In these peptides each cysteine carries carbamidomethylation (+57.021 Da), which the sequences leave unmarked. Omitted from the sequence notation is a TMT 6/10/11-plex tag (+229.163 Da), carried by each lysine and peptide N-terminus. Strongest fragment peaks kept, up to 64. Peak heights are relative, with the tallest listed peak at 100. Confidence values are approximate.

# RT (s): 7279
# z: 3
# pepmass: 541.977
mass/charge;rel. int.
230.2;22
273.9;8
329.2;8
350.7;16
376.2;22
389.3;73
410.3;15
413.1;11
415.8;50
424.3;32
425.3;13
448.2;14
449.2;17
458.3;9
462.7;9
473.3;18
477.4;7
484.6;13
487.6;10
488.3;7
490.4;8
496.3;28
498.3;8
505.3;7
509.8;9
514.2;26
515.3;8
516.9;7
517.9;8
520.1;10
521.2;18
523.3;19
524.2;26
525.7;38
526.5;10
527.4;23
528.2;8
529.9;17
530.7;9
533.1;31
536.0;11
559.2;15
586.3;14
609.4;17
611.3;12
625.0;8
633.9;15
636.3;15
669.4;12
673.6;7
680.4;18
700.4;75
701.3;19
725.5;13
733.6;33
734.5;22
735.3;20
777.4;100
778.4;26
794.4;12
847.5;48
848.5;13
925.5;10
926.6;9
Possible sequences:
1. VEQNFPAIAIHR: 99%
Modifications: only the fixed ones | Chemical formula: C71[13C]4H119N20[15N]O19 | Calculated monoisotopic mass: 1622.9096 Da | Cleavage: one end was not made by the enzyme
Annotation:
m/z 425.3: y3
m/z 496.3: y4
m/z 609.4: y5
m/z 680.4: y6
m/z 777.4: y7
m/z 389.3: y7++
m/z 462.7: y8++
m/z 520.1: y9++
m/z 329.2: b1
m/z 458.3: b2
m/z 586.3: b3
m/z 700.4: b4
m/z 847.5: b5
m/z 424.3: b5++
m/z 725.5: b11++
m/z 536.0: precursor-H2O+++
m/z 701.3: b4 iso1
m/z 778.4: y7 iso1
m/z 848.5: b5 iso1

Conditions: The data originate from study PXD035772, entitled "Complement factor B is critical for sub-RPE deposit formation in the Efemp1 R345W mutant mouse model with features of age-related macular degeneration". The sample under study is from Mus musculus. Proteins were digested with trypsin. MS/MS on Orbitrap Fusion Lumos, fragmentation by CID. Low-resolution MS/MS; allow 0.5 m/z on fragment masses.